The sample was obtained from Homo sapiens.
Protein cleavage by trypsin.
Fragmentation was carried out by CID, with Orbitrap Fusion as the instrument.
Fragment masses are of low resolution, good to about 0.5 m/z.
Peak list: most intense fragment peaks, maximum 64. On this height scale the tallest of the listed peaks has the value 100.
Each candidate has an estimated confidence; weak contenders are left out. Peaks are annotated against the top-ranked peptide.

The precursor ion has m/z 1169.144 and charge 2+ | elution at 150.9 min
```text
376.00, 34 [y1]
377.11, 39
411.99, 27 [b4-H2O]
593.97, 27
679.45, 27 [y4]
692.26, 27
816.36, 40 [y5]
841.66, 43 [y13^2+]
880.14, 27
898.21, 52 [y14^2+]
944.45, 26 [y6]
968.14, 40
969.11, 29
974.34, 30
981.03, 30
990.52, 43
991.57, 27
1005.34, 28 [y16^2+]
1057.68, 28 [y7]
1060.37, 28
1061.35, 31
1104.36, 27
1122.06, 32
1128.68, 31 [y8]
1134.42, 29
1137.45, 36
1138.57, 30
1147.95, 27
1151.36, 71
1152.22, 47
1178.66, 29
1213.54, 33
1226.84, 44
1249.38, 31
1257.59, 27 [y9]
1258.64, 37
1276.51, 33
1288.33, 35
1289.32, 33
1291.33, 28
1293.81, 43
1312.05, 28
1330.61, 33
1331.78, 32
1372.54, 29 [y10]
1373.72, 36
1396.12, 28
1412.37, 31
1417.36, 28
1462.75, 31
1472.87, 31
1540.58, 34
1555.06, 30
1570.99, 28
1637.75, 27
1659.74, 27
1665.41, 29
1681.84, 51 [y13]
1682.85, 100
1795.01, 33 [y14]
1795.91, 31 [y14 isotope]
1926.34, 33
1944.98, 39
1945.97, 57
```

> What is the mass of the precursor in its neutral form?
From (m/z − 1.00728) × 2 we get 2336.273 Da.

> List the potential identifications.
  AEQTILPLVDEALQHTTTK(tmt), very high, 99%